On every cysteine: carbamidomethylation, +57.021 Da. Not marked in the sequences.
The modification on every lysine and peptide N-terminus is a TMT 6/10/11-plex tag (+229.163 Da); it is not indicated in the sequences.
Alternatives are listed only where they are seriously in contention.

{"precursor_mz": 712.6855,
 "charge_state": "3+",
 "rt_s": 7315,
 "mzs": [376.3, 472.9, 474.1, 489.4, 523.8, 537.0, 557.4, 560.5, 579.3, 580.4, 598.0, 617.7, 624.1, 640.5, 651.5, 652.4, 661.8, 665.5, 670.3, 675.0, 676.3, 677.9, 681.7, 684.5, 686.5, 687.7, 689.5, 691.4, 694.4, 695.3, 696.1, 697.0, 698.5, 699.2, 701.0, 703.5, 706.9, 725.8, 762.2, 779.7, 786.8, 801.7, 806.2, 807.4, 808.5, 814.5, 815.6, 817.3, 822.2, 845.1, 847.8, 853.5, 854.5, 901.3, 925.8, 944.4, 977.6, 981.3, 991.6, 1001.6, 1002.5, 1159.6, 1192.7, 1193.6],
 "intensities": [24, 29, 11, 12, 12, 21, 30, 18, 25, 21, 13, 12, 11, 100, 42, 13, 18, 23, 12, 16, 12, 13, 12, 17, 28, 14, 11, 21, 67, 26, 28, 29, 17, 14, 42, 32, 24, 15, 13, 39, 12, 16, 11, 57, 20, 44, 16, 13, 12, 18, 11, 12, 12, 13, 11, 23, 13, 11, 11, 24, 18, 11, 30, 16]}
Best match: DVIEQYSAGHLDMLCR - firm
Intensity explained: 47%
Bond coverage: 11 of 15
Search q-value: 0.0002
Species: Homo sapiens
Precursor neutral mass: 2135.035 Da
Order not fixed by the main ion series: D1-I3, L14-R16
Labelled peaks: {"y5": 694.4, "y6": 807.4, "b5": 814.5, "b12++": 779.7, "b9": 1192.7, "b3": 557.4, "y7++": 472.9, "b4": 686.5, "y5 isotope": 695.3, "y4": 579.3, "precursor-H2O+++": 706.9, "y8": 1001.6, "b10++": 665.5, "y7": 944.4, "y9++": 537.0, "y6 isotope": 808.5, "y11++": 661.8, "b13++": 845.1, "y8 isotope": 1002.5, "b9 isotope": 1193.6, "b5 isotope": 815.6, "y12++": 725.8, "b6": 977.6, "y5-H2O": 676.3, "y10": 1159.6}

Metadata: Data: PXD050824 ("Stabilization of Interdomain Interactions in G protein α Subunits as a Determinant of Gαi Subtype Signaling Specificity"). The analysed material came from Homo sapiens. The protease used was trypsin. Recorded with CID fragmentation (instrument: Orbitrap Fusion). MS2 resolution: low (0.5 m/z tolerance).